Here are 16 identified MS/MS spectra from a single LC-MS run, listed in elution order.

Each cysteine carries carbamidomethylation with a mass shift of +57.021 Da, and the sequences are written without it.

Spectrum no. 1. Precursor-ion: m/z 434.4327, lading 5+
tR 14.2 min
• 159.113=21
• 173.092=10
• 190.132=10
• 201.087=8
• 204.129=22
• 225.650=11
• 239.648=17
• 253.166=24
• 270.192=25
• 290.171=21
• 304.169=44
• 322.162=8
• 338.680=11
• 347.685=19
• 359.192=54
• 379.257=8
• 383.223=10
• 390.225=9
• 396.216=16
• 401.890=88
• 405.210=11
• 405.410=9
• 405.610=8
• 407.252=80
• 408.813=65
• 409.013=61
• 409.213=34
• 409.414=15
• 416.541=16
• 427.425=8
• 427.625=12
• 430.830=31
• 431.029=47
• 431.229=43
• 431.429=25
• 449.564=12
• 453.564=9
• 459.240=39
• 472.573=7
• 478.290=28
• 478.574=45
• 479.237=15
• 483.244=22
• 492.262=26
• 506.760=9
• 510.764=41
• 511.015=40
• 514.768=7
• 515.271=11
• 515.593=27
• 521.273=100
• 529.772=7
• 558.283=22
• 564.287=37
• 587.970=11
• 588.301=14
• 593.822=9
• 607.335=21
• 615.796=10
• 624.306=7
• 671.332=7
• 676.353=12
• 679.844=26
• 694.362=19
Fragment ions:
mz,ion
401.890,y10 3+
459.240,y12 3+
492.262,y13 3+
521.273,y14 3+
564.287,y15 3+
587.970,y16 3+
270.192,b2
407.252,b3
204.129,b3 2+
478.290,b4
239.648,b4 2+
607.335,b5
304.169,b5 2+
694.362,b6
347.685,b6 2+
483.244,b9 2+
593.822,y10-NH3 2+
679.844,y12-NH3 2+
253.166,b2-NH3
390.225,b3-NH3
676.353,b6-H2O
338.680,b6-H2O 2+
379.257,a3
430.830,parent-H2O 5+
431.029,parent-NH3 5+
173.092,int AE-CO
201.087,int AE
431.229,parent-NH3 5+ isotope
431.429,parent-NH3 5+ 2nd isotope
588.301,y16 3+ isotope
ID: LRHAESVGDGERVSRSREK
Confidence: strong, 90%

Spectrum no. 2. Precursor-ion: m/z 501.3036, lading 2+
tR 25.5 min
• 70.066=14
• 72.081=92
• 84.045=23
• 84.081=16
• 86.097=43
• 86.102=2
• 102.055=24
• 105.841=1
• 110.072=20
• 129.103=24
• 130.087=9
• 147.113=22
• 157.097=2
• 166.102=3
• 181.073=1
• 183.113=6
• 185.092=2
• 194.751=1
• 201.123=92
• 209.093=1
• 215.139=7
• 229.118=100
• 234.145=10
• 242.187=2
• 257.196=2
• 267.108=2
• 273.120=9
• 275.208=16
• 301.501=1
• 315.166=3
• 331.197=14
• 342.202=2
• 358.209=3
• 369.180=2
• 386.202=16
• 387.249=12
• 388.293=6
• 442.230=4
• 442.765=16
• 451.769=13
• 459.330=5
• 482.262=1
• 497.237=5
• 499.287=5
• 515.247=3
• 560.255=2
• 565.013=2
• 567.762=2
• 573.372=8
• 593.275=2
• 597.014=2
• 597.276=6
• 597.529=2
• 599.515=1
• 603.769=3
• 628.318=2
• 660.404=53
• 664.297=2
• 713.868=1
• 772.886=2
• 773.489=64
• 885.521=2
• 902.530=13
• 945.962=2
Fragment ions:
mz,ion
147.113,y1
275.208,y2
388.293,y3
459.330,y4
573.372,y5
660.404,y6
773.489,y7
387.249,y7 2+
902.530,y8
451.769,y8 2+
229.118,b2
342.202,b3
129.103,y1-H2O
130.087,y1-NH3
257.196,y2-H2O
442.765,y8-H2O 2+
201.123,a2
242.187,int IK
273.120,int SNA
315.166,int ISN
386.202,int ISNA
72.081,imm(V)
84.045,imm(E-H2O)
84.081,imm(K-NH3)
86.097,imm(L/I)
102.055,imm(E)
ID: VEISNAIKK
Confidence: very strong, 99%

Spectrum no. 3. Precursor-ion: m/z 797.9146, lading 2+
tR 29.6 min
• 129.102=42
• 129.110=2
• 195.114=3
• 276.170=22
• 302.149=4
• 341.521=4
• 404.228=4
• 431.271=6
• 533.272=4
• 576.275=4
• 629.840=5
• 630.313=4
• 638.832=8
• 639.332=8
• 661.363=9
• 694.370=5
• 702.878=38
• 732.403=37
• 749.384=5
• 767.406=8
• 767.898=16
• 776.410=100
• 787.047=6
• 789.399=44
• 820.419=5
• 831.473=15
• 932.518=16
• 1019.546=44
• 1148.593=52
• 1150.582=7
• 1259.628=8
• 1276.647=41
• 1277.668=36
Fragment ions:
mz,ion
431.271,y3
661.363,y5
732.403,y6
831.473,y7
932.518,y8
1019.546,y9
1148.593,y10
1276.647,y11
638.832,y11 2+
702.878,y12 2+
576.275,b4
129.102,y1-H2O
1259.628,y11-NH3
630.313,y11-NH3 2+
694.370,y12-NH3 2+
302.149,b2-NH3
789.399,parent-NH3 2+
639.332,y11 2+ isotope
ID: [+43.0058]-FKQESTVATERQK
Confidence: very strong, 99%

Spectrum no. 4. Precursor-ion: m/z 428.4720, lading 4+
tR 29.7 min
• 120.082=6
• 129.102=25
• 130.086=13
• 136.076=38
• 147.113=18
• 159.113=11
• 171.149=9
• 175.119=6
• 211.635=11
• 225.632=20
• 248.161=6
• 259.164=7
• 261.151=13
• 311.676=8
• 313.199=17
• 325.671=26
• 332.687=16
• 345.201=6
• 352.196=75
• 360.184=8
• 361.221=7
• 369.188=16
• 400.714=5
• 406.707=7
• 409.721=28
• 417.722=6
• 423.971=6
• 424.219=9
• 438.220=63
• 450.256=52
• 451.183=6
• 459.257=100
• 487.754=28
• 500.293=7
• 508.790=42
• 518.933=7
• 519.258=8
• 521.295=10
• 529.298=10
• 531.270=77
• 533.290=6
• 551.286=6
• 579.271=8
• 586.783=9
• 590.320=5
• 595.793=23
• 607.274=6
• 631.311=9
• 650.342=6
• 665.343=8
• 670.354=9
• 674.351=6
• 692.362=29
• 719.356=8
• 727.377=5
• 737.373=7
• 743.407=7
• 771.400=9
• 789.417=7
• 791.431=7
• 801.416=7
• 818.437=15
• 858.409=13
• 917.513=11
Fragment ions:
mz,ion
175.119,y1
361.221,y3
259.164,y4 2+
352.196,y6 2+
438.220,y8 2+
487.754,y9 2+
531.270,y10 2+
595.793,y11 2+
631.311,y12 2+
518.933,y14 3+
313.199,b2
450.256,b3
225.632,b3 2+
521.295,b4
261.151,b4 2+
650.342,b5
325.671,b5 2+
737.373,b6
369.188,b6 2+
500.293,y4-NH3
858.409,y8-NH3
586.783,y11-H2O 2+
719.356,b6-H2O
360.184,b6-H2O 2+
409.721,b7-H2O 2+
129.102,a1
423.971,parent-H2O 4+
424.219,parent-NH3 4+
ID: [+43.0058]-LRHAESVGDGERVSR
Confidence: very strong, 99%
Probably mixed in: LKETGYVVERPSTTK [z=4] - y1 147.113, y2 248.161, b5 529.298, y5 533.290, b6 692.362, b7 791.431, y7 818.437

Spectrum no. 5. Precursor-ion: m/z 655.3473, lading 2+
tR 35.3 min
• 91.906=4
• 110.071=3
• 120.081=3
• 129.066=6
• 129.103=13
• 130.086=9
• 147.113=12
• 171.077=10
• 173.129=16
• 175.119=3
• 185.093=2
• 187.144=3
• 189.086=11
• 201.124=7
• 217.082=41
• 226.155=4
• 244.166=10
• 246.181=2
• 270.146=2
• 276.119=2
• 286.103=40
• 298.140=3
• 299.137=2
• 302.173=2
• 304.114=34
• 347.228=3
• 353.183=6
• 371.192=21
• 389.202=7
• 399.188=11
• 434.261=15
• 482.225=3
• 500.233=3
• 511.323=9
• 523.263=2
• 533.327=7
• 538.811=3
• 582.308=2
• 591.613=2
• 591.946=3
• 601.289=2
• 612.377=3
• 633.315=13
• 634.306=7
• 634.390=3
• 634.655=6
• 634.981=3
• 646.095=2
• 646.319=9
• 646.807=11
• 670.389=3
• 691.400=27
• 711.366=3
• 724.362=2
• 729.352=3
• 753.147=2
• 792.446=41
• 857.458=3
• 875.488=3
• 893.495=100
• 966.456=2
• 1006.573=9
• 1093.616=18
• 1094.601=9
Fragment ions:
mz,ion
147.113,y1
246.181,y2
347.228,y3
434.261,y4
533.327,y5
691.400,y7
792.446,y8
893.495,y9
1006.573,y10
1093.616,y11
217.082,b2
304.114,b3
129.103,y1-H2O
130.086,y1-NH3
875.488,y9-H2O
286.103,b3-H2O
399.188,b4-H2O
500.233,b5-H2O
601.289,b6-H2O
189.086,a2
276.119,a3
173.129,int SI-CO
201.124,int SI
302.173,int SIT
389.202,int TVST
ID: TDSITTGTVSTVK
Confidence: very strong, 99%

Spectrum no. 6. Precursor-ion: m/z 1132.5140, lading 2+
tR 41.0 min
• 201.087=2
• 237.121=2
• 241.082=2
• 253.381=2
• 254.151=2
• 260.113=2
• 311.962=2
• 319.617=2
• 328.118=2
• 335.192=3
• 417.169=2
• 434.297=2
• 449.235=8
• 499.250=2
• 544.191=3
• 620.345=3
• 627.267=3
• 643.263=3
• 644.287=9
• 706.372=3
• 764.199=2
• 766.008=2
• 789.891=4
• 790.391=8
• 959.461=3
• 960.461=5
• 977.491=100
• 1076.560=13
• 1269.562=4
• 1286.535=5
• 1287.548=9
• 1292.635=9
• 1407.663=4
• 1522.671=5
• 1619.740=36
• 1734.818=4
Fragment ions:
mz,ion
335.192,y3
449.235,y4
706.372,y7
977.491,y10
1076.560,y11
1292.635,y13
1407.663,y14
1522.671,y15
1619.740,y16
644.287,b6
1286.535,b12
960.461,y10-NH3
254.151,b3-H2O
627.267,b6-NH3
201.087,int AE
544.191,int PDDSE
1287.548,b12 isotope
ID: LSAEENPDDSEVPSSSGINSTK as its M+1 isotope
Confidence: strong, 90%

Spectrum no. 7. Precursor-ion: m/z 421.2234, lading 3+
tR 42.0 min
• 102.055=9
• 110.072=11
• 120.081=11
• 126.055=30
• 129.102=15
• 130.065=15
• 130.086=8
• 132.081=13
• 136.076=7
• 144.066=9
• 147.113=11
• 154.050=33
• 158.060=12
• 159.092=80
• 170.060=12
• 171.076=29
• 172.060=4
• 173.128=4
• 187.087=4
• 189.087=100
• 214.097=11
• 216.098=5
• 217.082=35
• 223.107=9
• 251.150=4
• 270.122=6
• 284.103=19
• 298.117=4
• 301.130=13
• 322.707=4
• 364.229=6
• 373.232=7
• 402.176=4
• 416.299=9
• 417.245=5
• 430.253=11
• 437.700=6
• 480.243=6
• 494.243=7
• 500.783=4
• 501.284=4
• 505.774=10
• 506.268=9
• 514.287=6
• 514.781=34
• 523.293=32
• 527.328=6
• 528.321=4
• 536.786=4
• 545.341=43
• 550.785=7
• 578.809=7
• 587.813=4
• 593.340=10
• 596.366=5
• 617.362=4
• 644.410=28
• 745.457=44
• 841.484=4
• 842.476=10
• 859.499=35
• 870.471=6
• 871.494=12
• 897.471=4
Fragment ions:
mz,ion
147.113,y1
416.299,y3
545.341,y4
644.410,y5
322.707,y5 2+
745.457,y6
373.232,y6 2+
859.499,y7
430.253,y7 2+
523.293,y8 2+
587.813,y9 2+
217.082,b2
129.102,y1-H2O
130.086,y1-NH3
527.328,y4-H2O
364.229,y6-H2O 2+
841.484,y7-H2O
842.476,y7-NH3
514.287,y8-H2O 2+
514.781,y8-NH3 2+
578.809,y9-H2O 2+
189.087,a2
216.098,int NT
301.130,int WN
402.176,int WNT
102.055,imm(E)
159.092,imm(W)
ID: SEWNTVERLK
Confidence: very strong, 99%

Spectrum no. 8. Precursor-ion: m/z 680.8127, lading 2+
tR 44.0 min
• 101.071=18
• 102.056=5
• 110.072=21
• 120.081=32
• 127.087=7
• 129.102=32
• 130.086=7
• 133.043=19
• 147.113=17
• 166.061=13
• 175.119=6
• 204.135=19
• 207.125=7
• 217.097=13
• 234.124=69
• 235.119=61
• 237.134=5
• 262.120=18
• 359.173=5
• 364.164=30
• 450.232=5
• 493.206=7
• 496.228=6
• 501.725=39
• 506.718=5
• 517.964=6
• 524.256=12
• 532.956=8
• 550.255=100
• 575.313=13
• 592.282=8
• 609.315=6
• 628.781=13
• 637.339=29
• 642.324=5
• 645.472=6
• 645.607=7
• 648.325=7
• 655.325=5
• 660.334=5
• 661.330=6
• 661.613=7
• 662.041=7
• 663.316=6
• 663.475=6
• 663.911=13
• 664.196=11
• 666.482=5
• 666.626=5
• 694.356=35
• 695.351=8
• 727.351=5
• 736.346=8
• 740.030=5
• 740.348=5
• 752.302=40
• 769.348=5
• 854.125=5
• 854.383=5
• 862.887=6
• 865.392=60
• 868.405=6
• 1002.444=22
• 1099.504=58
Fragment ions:
mz,ion
147.113,y1
204.135,y2
364.164,y3
493.206,y4
592.282,y5
752.302,y6
865.392,y7
1002.444,y8
501.725,y8 2+
1099.504,y9
550.255,y9 2+
262.120,b2
359.173,b3
496.228,b4
609.315,b5
769.348,b6
868.405,b7
129.102,y1-H2O
130.086,y1-NH3
234.124,a2
207.125,int PH-CO
235.119,int PH
736.346,int PHICVE
102.056,imm(E)
110.072,imm(H)
120.081,imm(F)
133.043,imm(C(cam))
ID: NFPHICVECGK
Confidence: very strong, 99%

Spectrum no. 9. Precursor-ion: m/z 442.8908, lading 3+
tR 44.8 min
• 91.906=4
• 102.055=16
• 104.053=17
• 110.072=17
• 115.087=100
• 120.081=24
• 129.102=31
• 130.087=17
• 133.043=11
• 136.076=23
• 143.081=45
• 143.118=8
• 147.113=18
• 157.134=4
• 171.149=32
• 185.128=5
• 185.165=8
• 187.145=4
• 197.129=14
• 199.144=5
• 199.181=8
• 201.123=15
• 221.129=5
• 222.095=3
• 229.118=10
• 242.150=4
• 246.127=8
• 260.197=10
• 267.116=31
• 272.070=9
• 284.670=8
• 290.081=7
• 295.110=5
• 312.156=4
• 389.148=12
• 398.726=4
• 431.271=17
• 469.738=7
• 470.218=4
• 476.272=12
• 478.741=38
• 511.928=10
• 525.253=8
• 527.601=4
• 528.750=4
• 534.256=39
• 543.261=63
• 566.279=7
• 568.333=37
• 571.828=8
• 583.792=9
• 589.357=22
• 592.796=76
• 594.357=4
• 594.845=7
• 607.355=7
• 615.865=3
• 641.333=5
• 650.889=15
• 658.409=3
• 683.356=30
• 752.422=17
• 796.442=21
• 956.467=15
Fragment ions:
mz,ion
147.113,y1
431.271,y4
568.333,y5
284.670,y5 2+
683.356,y6
796.442,y7
398.726,y7 2+
956.467,y8
478.741,y8 2+
543.261,y9 2+
592.796,y10 2+
143.081,b1
242.150,b2
129.102,y1-H2O
130.087,y1-NH3
469.738,y8-H2O 2+
534.256,y9-H2O 2+
583.792,y10-H2O 2+
115.087,a1
201.123,int VE-CO
229.118,int VE
272.070,int EC-H2O
290.081,int EC
389.148,int VEC
102.055,imm(E)
110.072,imm(H)
133.043,imm(C(cam))
ID: [+43.0058]-VVECLDHARGK
Confidence: very strong, 99%

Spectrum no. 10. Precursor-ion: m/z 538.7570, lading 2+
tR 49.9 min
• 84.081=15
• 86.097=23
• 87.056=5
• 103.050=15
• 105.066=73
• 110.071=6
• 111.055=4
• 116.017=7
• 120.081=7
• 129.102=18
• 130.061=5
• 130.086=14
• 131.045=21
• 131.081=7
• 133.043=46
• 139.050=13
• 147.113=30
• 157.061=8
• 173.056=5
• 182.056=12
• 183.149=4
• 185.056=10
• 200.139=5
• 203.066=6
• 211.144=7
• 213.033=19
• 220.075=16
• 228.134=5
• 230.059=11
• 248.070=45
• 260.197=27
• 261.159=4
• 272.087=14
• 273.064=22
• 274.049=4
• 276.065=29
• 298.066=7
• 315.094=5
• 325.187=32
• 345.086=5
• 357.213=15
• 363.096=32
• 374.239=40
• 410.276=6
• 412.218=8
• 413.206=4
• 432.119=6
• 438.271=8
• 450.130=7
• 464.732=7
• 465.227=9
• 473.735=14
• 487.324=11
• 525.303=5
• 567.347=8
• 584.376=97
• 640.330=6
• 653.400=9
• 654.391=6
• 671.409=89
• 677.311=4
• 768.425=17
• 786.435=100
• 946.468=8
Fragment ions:
mz,ion
147.113,y1
260.197,y2
374.239,y3
487.324,y4
584.376,y5
671.409,y6
786.435,y7
946.468,y8
473.735,y8 2+
131.045,b1
129.102,y1-H2O
130.086,y1-NH3
357.213,y3-NH3
567.347,y5-NH3
653.400,y6-H2O
768.425,y7-H2O
464.732,y8-H2O 2+
465.227,y8-NH3 2+
273.064,b2-H2O
103.050,a1
183.149,int PL-CO
185.056,int DS-H2O
200.139,int LN-CO
203.066,int DS
211.144,int PL
228.134,int LN
248.070,int CD-CO
276.065,int CD
325.187,int PLN
345.086,int CDS-H2O
363.096,int CDS
412.218,int SPLN
413.206,int DSPL
438.271,int PLNL
84.081,imm(K-NH3)
86.097,imm(L/I)
87.056,imm(N)
133.043,imm(C(cam))
ID: [+43.0058]-SCDSPLNLK
Confidence: very strong, 99%

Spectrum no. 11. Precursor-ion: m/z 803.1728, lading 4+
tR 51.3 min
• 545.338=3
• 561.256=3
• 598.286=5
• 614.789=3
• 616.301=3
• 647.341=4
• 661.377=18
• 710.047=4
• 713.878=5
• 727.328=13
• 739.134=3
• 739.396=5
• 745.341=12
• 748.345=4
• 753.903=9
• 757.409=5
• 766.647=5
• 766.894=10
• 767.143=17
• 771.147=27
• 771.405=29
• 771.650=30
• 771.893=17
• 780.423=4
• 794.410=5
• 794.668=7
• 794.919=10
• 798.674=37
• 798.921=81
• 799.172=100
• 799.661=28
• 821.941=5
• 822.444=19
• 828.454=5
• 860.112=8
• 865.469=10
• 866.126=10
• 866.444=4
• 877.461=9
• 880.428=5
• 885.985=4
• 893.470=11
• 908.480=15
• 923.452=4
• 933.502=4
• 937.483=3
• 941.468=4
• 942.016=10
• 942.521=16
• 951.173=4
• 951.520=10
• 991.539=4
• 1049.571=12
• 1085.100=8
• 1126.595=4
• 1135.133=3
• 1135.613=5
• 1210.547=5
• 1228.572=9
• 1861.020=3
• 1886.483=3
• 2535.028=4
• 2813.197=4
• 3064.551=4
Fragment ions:
mz,ion
545.338,y4
828.454,y13 2+
942.016,y15 2+
991.539,y16 2+
661.377,y16 3+
822.444,y21 3+
865.469,y22 3+
908.480,y23 3+
951.173,y24 3+
616.301,b6
745.341,b7
941.468,b9
1228.572,b12
614.789,b12 2+
771.405,y12-NH3 2+
933.502,y15-NH3 2+
1126.595,y19-NH3 2+
598.286,b6-H2O
727.328,b7-H2O
923.452,b9-H2O
1210.547,b12-H2O
798.674,parent-H2O 4+
798.921,parent-NH3 4+
799.172,parent-NH3 4+ isotope
942.521,y15 2+ isotope
ID: EAGTKEEPVTADVINPMALRQREELREK
Confidence: strong, 90%

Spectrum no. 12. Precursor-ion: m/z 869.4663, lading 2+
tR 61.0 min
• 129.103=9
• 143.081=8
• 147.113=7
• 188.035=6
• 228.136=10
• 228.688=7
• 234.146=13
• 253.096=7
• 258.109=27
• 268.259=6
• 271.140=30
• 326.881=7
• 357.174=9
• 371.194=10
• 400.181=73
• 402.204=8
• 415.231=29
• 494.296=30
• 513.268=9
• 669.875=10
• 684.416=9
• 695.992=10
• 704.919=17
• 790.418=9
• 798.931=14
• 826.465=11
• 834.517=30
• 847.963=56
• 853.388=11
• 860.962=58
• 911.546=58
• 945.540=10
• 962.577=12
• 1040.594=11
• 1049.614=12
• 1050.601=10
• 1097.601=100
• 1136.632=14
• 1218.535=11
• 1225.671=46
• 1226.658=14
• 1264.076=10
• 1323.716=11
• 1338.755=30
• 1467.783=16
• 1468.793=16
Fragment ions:
mz,ion
147.113,y1
415.231,y4
684.416,y6
911.546,y9
1040.594,y10
1097.601,y11
1225.671,y12
1338.755,y13
669.875,y13 2+
1467.783,y14
143.081,b1
271.140,b2
400.181,b3
513.268,b4
1323.716,b12
129.103,y1-H2O
860.962,parent-NH3 2+
228.136,int GGI
258.109,int QE
357.174,int EGGI
371.194,int QEL
1468.793,y14 isotope
ID: [+43.0058]-VQELQGEGGIRLPNGK
Confidence: very strong, 99%

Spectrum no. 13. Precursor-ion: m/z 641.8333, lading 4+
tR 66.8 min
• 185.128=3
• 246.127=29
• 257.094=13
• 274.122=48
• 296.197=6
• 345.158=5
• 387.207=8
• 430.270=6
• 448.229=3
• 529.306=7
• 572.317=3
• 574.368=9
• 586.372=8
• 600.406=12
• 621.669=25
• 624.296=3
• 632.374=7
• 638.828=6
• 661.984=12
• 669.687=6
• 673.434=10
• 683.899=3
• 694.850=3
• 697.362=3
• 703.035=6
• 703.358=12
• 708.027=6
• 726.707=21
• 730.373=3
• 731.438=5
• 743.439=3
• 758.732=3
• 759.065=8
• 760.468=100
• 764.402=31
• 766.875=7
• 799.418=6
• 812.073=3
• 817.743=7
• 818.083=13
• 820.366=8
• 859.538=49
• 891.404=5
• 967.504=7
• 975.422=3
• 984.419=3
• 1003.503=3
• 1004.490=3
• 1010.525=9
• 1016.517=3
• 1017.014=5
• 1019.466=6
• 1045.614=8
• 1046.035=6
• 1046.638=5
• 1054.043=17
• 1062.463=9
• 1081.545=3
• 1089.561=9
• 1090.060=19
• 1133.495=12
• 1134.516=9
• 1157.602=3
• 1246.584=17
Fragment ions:
mz,ion
574.368,y5
673.434,y6
760.468,y7
859.538,y8
430.270,y8 2+
1045.614,y9
1010.525,y18 2+
1054.043,y19 2+
703.035,y19 3+
1089.561,y20 2+
726.707,y20 3+
764.402,y21 3+
817.743,y22 3+
274.122,b2
387.207,b3
743.439,y7-NH3
246.127,a2
185.128,int LA
345.158,int CLA
818.083,y22 3+ isotope
1090.060,y20 2+ isotope
ID: LCLASSVMRSGDQNWVSVSRAIK
Confidence: very strong, 99%

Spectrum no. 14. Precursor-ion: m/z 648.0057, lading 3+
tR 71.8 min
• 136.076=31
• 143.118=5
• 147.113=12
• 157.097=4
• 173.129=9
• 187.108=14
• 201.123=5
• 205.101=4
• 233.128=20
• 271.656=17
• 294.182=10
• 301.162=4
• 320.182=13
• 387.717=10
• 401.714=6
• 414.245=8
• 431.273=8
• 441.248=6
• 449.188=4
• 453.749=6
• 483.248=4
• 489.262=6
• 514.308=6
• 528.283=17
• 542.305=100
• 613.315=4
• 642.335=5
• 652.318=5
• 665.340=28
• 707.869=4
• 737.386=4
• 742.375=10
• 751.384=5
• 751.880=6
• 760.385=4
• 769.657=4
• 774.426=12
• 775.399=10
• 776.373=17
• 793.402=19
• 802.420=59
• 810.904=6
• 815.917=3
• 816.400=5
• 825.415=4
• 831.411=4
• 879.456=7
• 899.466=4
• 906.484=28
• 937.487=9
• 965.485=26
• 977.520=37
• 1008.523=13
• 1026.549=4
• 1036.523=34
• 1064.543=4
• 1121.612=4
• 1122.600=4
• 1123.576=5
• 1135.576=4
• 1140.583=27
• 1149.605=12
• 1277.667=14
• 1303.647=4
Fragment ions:
mz,ion
147.113,y1
294.182,y2
441.248,y3
528.283,y4
665.340,y5
793.402,y6
906.484,y7
453.749,y7 2+
977.520,y8
489.262,y8 2+
1140.583,y9
1303.647,y10
301.162,b2
414.245,b3
542.305,b4
271.656,b4 2+
320.182,b5 2+
802.420,b6
401.714,b6 2+
965.485,b7
483.248,b7 2+
1036.523,b8
1149.605,b9
1277.667,b10
707.869,b11 2+
751.384,b12 2+
776.373,y6-NH3
742.375,b12-H2O 2+
815.917,b13-H2O 2+
816.400,b13-NH3 2+
514.308,a4
774.426,a6
937.487,a7
1008.523,a8
1121.612,a9
136.076,imm(Y)
751.880,b12 2+ isotope
ID: [+43.0058]-TRIQPYYALQHSFFK
Confidence: very strong, 99%

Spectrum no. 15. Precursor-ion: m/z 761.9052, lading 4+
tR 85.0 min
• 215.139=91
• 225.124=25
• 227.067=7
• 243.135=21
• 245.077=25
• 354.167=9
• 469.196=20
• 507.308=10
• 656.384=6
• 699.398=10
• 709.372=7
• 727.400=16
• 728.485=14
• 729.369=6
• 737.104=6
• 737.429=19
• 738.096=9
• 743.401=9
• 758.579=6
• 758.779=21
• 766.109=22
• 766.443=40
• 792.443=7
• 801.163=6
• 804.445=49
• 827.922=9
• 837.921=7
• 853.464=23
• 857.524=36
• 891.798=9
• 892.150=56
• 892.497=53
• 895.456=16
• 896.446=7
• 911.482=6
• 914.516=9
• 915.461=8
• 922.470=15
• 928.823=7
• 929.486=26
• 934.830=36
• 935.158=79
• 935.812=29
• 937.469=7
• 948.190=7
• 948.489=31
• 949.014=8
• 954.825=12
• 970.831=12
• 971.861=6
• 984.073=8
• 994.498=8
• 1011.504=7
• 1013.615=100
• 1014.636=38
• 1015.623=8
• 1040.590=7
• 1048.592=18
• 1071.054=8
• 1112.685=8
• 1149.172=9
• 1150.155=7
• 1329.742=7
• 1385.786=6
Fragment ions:
mz,ion
728.485,y7
857.524,y8
1013.615,y10
507.308,y10 2+
1112.685,y11
984.073,y19 2+
656.384,y19 3+
1048.592,y20 2+
699.398,y20 3+
737.104,y21 3+
766.109,y22 3+
804.445,y23 3+
853.464,y24 3+
891.798,y25 3+
934.830,y26 3+
243.135,b2
225.124,b2-H2O
354.167,b3-H2O
469.196,b4-H2O
215.139,a2
227.067,int ED-H2O
245.077,int ED
766.443,y22 3+ isotope
935.158,y26 3+ isotope
ID: EIEDFDSLEALRLEGNTVGVEAARVIAK
Confidence: strong, 90%

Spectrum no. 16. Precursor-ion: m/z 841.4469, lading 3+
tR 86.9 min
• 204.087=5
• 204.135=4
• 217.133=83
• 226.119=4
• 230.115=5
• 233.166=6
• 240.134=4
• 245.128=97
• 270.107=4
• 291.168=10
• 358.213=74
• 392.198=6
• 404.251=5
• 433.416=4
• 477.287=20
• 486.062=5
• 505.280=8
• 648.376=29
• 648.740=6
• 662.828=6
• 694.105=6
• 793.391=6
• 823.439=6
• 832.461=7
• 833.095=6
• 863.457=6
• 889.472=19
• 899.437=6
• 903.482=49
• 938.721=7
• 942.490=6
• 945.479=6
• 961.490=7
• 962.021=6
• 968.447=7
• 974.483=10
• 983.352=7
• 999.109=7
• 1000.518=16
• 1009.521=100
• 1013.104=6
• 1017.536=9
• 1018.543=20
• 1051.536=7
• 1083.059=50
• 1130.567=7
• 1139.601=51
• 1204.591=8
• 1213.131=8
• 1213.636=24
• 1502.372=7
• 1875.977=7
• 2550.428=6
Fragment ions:
mz,ion
204.135,y2
291.168,y3
404.251,y4
648.376,y6
832.461,y8
889.472,y9
1017.536,y11
903.482,y18 2+
1009.521,y20 2+
1083.059,y21 2+
1139.601,y22 2+
1213.131,y23 2+
245.128,b2
358.213,b3
505.280,b4
942.490,y10-H2O
1000.518,y11-NH3
1051.536,b20-NH3 2+
217.133,a2
477.287,a4
226.119,int AGP
ID: PFLFPDYRIGLGEGAGPSPFLSGK
Confidence: strong, 90%

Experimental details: Sample source (organism): Homo sapiens. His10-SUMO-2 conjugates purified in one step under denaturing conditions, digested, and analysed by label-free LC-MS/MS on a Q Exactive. Experimental condition: strain: U2OS; treatment: hydroxyurea; time: 2 h; extract: His10-SUMO-2 conjugate purification (denaturing). Cleavage enzyme: trypsin. Ions fragmented via HCD.